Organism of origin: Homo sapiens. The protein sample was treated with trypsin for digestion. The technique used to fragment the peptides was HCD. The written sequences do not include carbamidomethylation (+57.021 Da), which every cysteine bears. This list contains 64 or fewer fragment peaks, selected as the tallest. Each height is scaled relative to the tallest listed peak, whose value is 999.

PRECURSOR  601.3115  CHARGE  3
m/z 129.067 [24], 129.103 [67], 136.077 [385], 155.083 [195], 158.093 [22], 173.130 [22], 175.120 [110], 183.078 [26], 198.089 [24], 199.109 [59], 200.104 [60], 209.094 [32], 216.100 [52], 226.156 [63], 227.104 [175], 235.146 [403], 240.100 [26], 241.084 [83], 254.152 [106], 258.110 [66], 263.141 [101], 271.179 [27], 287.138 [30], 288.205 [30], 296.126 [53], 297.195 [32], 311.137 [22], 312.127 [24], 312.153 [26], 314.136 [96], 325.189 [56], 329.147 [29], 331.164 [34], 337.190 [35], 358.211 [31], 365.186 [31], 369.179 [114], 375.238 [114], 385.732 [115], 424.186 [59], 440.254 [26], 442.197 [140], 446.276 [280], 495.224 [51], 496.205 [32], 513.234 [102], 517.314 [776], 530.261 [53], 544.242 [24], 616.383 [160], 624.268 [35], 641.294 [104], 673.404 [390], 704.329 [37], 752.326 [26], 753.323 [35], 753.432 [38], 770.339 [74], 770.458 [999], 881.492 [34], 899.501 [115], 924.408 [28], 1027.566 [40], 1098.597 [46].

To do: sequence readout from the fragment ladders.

At charge 3+, a precursor m/z of 601.3115 gives a neutral mass of 1800.913 Da.

y ions: C-terminus first, starting mass water plus a proton (19.018):
y1 175.120: +156.102 = R
y2 288.205: +113.085 = L/I
y3 375.238: +87.033 = S
y4 446.276: +71.038 = A
y5 517.314: +71.038 = A
y6 616.383: +99.069 = V
y7 673.404: +57.021 = G
y8 770.458: +97.054 = P
y9 899.501: +129.043 = E
y10 1027.566: +128.065 = Q
y11 1098.597: +71.031 = A
Between the last y ion and the whole peptide (MH+): 703.32 = a stretch of undetermined residues

In the b series, reading runs from the N-terminus and begins at a proton (1.007):
b2 263.141: +262.134 = perhaps V + Y (order unknown)
b 704.329: +441.188 = a stretch of undetermined residues

Partial sequence: [262.134 Da][441.188 Da]AQEPGVAASLR. I and L are not distinguished.

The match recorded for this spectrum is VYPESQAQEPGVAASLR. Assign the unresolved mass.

262.134 Da is VY, whose residues add up to 262.132.
441.188 Da is PESQ, whose residues add up to 441.186.
The peptide's calculated mass is 1800.901 Da.

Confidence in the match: high, 99%
Identified fragments: 136.077 is Y immonium, 155.083 is int PG, 158.093 is y1-NH3+, 175.120 is y1+, 198.089 is int SQ-H2O, 199.109 is int PE-CO, 200.104 is int QA, 209.094 is int PE-H2O, 216.100 is int SQ, 227.104 is int PE, 235.146 is a2+, 240.100 is int QE-H2O, 254.152 is int PGV, 258.110 is int QE, 263.141 is b2+, 271.179 is y2-NH3+, 287.138 is int SQA, 288.205 is y2+, 296.126 is int PES-H2O, 311.137 is int AQE-H2O, 314.136 is int PES, 325.189 is int PGVA, 329.147 is int AQE, 358.211 is y3-NH3+, 375.238 is y3+, 385.732 is y8++, 442.197 is int PESQ, 446.276 is y4+, 513.234 is int PESQA, 517.314 is y5+, 616.383 is y6+, 641.294 is int PESQAQ, 673.404 is y7+, 704.329 is b6+, 753.432 is y8-NH3+, 770.458 is y8+, 881.492 is y9-H2O+, 899.501 is y9+, 1027.566 is y10+, 1098.597 is y11+